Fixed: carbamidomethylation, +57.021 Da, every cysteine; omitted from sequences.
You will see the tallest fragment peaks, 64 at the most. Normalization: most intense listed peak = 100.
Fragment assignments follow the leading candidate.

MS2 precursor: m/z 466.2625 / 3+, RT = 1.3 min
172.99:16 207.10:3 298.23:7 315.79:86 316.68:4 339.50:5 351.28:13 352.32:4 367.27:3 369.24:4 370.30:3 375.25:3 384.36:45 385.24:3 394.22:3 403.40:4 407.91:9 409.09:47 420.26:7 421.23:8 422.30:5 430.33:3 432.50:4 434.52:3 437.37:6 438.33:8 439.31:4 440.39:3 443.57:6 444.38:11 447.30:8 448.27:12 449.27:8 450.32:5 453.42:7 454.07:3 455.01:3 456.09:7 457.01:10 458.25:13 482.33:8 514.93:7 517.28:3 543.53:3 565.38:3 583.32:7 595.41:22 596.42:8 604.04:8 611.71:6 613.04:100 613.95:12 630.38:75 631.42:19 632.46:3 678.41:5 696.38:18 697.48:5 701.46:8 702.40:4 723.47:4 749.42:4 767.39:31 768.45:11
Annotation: 420.26 y3, 630.38 y5, 315.79 y5(2+), 701.46 y6, 351.28 y6(2+), 407.91 y7(2+), 458.25 y8(2+), 514.93 y9(2+), 613.04 y11(2+), 172.99 b2, 369.24 b4, 482.33 b5, 583.32 b6, 696.38 b7, 767.39 b8, 384.36 b8(2+), 678.41 b7-H2O, 749.42 b8-H2O, 631.42 y5 M+1, 697.48 b7 M+1, 702.40 y6 M+1, 768.45 b8 M+1
Candidates, best first:
* GDPVLTLAPLSWK, 90%
* GDPVITIAPLSWK, 10%
I/L variants: identical fragment masses.
Modified residues: none; Mass error: -7.5 ppm; Explained intensity: 63%; Order not shown by the fragments: G1-D2, P3-V4, P9-L10, S11-K13

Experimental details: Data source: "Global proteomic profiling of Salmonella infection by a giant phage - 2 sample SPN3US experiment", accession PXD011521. The proteins were cleaved with trypsin. Instrument of acquisition: LTQ Orbitrap Velos. The fragment scans are low resolution (about ±0.5 m/z).